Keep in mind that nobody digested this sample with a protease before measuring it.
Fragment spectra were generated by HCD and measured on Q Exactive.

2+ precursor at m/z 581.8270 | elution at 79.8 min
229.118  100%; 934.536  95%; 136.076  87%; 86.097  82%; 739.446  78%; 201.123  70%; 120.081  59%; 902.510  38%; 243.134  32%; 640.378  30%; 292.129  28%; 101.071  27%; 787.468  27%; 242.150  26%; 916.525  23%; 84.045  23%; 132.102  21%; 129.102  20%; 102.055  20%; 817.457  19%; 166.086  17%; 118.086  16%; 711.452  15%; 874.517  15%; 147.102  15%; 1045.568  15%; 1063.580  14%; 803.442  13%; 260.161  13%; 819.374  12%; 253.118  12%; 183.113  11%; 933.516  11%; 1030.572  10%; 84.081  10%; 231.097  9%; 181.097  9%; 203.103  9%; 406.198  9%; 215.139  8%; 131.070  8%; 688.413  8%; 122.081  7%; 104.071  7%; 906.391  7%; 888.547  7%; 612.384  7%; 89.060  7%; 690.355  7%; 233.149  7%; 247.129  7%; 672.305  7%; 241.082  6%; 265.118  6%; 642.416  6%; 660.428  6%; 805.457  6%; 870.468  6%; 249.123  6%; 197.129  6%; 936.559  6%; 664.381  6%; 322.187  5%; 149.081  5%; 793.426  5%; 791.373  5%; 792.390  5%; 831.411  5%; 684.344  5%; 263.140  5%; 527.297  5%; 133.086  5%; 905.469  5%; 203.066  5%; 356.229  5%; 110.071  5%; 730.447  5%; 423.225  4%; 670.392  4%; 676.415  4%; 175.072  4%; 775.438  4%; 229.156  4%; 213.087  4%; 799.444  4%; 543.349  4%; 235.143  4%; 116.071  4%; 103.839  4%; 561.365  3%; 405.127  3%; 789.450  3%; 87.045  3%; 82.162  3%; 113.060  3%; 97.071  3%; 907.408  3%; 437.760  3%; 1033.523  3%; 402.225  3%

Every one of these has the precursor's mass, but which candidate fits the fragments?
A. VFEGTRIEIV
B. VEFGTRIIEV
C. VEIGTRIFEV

B, VEFGTRIIEV. Matching b and y ions: 9 for A, 12 for B and 7 for C.

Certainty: 0.99
Fragment annotation: imm. E-H2O at 84.045; imm. L/I at 86.097; imm. E at 102.055; y1 at 118.086; imm. F at 120.081; a2 at 201.123; b2 at 229.118; y2 at 247.129; b7²⁺ at 402.225; b6 at 690.355; y6 at 730.447; y7 at 787.468; b7 at 803.442; b8 at 916.525; y8 at 934.536; b9 at 1045.568; y9 at 1063.580
Probable second peptide in the scan: TEQEFRIQL, charge 2, m/z 582.31; its peaks: y1 at 132.102; b2 at 231.097; y2 at 260.161; y5 at 676.415; b6 at 791.373; y6 at 805.457; y7 at 933.516